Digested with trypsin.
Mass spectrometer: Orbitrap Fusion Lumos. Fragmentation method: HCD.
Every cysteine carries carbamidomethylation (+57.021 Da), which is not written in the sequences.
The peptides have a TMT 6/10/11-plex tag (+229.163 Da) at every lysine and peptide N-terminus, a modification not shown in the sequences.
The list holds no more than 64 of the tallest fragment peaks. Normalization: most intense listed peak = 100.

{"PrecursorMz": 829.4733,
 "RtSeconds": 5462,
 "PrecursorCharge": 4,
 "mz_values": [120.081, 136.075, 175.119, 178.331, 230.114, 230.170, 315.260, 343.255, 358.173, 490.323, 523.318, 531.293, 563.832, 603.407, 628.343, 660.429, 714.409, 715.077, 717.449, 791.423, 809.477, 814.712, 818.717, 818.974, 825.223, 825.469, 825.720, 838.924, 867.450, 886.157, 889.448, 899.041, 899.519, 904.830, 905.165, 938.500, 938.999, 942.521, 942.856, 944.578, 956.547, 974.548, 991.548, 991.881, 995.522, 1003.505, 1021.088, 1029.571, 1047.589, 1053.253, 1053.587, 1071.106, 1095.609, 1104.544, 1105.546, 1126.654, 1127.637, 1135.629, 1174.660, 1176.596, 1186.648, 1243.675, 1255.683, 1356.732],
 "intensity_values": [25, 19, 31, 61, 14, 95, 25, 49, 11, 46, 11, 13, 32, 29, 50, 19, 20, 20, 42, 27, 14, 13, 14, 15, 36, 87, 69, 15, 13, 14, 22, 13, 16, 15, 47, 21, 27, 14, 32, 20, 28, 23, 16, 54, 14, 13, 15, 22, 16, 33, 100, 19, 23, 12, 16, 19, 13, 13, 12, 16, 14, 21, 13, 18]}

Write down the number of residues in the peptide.
24 residues in total.

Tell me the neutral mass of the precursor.
It is 3313.864 Da, since (m/z − 1.00728) × 4 gives that value.

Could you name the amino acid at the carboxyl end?
The residue is arginine (R).

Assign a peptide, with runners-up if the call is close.
#1 LFIGGLNTETNEKALEAVFGKYGR | 99%

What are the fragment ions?
y1 +R (175.119), y5 (809.477), y6 +F (956.547), y8 +AV (1126.654), y8(2+) (563.832), y9 +E (1255.683), y9(2+) (628.343), y12(2+) +KAL (899.041), y15(2+) +TNE (1071.106), y15(3+) (714.409), y16(2+) +E (1135.629), y21(2+) (1356.732), y21(3+) (904.830), y22(3+) +I (942.521), y23(3+) +F (991.548), b1 +L (343.255), b2 +F (490.323), b3 +I (603.407), b4 +G (660.429), b5 +G (717.449), b7 +LN (944.578), b9 +TE (1174.660), b23(3+) (1047.589), a1 (315.260), parent-NH3(4+) (825.223), immonium F (120.081), immonium Y (136.075), intact tag (230.170), parent-NH3(4+) M+1 (825.469), parent-NH3(4+) M+2 (825.720), y21(3+) M+1 (905.165), y22(3+) M+1 (942.856), y23(3+) M+1 (991.881)

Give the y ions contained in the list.
y1, y5, y6, y8, y9, y12, y15, y16, y21, y22 and y23.

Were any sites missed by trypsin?
Number missed: 2, directly after K13 and K21.